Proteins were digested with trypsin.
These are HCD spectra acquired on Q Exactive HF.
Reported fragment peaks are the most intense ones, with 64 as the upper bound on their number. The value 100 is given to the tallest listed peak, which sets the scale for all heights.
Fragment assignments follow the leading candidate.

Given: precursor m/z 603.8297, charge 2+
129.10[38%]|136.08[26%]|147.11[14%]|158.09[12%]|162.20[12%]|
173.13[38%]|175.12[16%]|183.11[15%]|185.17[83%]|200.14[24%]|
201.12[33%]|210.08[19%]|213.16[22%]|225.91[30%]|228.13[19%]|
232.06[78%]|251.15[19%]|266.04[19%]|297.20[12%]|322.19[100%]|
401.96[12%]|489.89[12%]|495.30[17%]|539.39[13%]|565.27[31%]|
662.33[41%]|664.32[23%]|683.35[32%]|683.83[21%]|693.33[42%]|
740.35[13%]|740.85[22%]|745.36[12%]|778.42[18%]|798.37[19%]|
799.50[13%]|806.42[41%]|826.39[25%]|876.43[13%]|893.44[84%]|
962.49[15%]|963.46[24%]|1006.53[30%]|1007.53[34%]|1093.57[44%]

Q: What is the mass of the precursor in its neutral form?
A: Take the m/z, subtract 1.00728, multiply what remains by 2, and you get 1205.645 Da.

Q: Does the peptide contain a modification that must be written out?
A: The answer is no.

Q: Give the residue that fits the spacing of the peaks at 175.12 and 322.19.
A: The residue matching the gap of 147.07 is phenylalanine (F), residue mass 147.07.

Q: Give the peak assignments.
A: y1+ 175.12, y2+ 322.19, y4+ 565.27, y5+ 693.33, y6+ 806.42, y7+ 893.44, y8+ 1006.53, y9+ 1093.57, b2+ 201.12, y1-NH3+ 158.09, y7-NH3+ 876.43, b2-H2O+ 183.11, a2+ 173.13, y8+ M+1 1007.53

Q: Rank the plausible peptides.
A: ISLSLQQDFR (very strong)

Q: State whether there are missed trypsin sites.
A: No.

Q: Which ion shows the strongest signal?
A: m/z 322.19 is due to y2+, that is, the last 2 residues (FR), charge 1+.

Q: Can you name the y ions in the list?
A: y1, y2, y4, y5, y6, y7, y8 and y9.